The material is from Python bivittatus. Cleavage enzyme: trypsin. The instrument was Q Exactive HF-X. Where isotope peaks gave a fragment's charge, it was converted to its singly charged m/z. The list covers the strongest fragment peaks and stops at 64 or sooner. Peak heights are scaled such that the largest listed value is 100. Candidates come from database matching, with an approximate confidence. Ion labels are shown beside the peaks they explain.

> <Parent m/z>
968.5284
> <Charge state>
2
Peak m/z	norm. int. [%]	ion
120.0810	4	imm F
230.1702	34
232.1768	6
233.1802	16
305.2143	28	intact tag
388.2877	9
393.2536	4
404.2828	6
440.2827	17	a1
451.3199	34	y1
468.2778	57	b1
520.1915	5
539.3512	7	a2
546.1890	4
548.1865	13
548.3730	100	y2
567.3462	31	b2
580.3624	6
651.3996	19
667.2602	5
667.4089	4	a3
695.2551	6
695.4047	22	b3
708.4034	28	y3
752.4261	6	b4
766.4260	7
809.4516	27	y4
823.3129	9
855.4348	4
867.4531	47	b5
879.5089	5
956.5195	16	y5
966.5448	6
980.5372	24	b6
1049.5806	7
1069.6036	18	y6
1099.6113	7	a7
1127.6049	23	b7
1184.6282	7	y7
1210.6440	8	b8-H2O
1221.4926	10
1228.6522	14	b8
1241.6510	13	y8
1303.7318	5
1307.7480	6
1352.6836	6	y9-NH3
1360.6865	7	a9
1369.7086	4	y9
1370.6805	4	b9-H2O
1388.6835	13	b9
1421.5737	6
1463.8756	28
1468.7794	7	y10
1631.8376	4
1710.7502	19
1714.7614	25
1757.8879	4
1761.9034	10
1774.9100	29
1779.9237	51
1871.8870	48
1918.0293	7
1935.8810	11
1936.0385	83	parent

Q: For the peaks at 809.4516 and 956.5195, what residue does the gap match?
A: The residue matching the gap of 147.0679 is phenylalanine (F), residue mass 147.0684.

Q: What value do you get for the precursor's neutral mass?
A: Computed: 1935.042 Da. Method: (m/z − 1.00728) × 2.

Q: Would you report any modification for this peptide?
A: Yes (a TMTpro tag on the N-terminus, carbamidomethylation on C9 and a TMTpro tag on K11).

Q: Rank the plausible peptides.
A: [TMTpro]-YVQGDLFTC[Carbamidomethyl]PK[TMTpro]
Probability correct: 99%